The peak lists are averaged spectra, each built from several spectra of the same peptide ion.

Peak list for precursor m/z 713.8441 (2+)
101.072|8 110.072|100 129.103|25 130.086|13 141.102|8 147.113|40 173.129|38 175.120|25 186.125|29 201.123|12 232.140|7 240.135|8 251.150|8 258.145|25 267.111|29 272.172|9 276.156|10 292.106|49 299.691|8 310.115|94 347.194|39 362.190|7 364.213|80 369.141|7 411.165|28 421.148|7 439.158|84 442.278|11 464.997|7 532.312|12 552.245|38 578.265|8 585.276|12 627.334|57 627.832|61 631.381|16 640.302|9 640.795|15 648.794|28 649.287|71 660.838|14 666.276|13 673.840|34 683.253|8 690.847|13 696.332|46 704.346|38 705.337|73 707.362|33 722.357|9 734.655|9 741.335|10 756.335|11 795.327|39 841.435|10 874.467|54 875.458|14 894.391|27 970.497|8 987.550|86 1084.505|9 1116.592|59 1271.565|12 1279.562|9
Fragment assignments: y1 +K = 147.113, y2 +E = 276.156, y3 +A = 347.194, y7 = 875.458, y10^2 +HEL = 627.832, b3 +GDH = 310.115, b4 +E = 439.158, b5 +L = 552.245, b6 +N = 666.276, b7 +E = 795.327, b8 +V = 894.391, b11^2 +K(+58.01)AE = 640.795, y1-H2O = 129.103, y1-NH3 = 130.086, y2-H2O = 258.145, b3-H2O = 292.106, b4-H2O = 421.148, a4 = 411.165, p-NH3^2 = 705.337, int HE = 267.111, imm. H = 110.072
Best match: GDHELNEVK(+58.01)AEK (prob. 0.99)
Calculated mass: 1425.6736 Da
Explained intensity: 46%
Protein's organism: Escherichia coli
Stretches of unproven order: G1-D2

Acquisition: Taxonomy: Escherichia coli. Precursors were fragmented using HCD.